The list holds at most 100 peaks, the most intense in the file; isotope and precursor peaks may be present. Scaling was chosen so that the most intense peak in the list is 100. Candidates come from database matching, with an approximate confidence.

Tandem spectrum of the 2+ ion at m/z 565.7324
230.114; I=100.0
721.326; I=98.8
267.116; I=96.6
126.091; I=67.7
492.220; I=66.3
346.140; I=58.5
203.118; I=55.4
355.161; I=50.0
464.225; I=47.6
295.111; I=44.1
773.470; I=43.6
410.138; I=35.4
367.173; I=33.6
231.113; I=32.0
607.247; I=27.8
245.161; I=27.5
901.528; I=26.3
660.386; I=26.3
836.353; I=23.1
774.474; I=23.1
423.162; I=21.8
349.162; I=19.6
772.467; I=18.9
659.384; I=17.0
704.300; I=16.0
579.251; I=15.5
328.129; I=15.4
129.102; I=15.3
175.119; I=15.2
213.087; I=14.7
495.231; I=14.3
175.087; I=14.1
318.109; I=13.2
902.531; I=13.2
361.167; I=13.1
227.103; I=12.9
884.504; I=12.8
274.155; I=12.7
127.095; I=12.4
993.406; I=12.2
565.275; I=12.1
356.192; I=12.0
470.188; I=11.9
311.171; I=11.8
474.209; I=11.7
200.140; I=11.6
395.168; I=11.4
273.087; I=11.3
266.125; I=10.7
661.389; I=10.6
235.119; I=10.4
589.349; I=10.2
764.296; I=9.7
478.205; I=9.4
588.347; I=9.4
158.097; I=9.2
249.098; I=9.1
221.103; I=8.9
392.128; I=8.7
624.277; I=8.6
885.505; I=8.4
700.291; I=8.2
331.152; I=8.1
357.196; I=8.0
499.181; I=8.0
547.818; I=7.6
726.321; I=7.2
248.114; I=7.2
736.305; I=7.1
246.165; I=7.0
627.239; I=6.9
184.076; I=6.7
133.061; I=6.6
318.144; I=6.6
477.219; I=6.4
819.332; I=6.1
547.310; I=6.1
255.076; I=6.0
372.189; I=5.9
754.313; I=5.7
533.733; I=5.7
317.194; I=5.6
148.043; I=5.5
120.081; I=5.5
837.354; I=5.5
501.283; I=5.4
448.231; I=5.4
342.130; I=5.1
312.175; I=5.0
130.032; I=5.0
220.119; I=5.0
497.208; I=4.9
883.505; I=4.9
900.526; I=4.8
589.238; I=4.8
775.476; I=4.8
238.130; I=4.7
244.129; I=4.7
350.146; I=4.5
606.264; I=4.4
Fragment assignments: 133.061 -> y1; 230.114 -> y2; 367.173 -> y3; 495.231 -> y4; 624.277 -> y5; 721.326 -> y6; 361.167 -> y6++; 836.353 -> y7; 492.220 -> y8++; 295.111 -> b2; 410.138 -> b3; 764.296 -> b6; 213.087 -> y2-NH3; 349.162 -> y3-H2O; 350.146 -> y3-NH3; 477.219 -> y4-H2O; 478.205 -> y4-NH3; 606.264 -> y5-H2O; 607.247 -> y5-NH3; 704.300 -> y6-NH3; 819.332 -> y7-NH3; 231.113 -> b2-CH4SO; 346.140 -> b3-CH4SO; 392.128 -> b3-H2O; 700.291 -> b6-CH4SO; 837.354 -> b7-CH4SO; 267.116 -> a2; 533.733 -> p-CH4SO++; 342.130 -> internal DPE; 355.161 -> internal PEQ; 395.168 -> internal EQH; 470.188 -> internal DPEQ; 120.081 -> F immonium
First choice: M(+15.99)FDPEQHPN (0.99)
Formula: C48H67N13O17S
Monoisotopic mass: 1129.4499 Da
Precursor mass error: +0.3 ppm
Cleavages seen: 8 of 8
Source protein: Carnitine O-palmitoyltransferase 1, muscle isoform (CPT1B, Q92523)
Taxon: Homo sapiens
Order taken from the database: none

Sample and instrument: Material from Homo sapiens was analysed. Sample conditions: clinical group: histologically normal; time: fetal; material: heart; extract: basic reversed-phase peptide fractionation; method: basic reversed-phase fractionation, LTQ Orbitrap Elite; fraction: 09. Fragmented by HCD.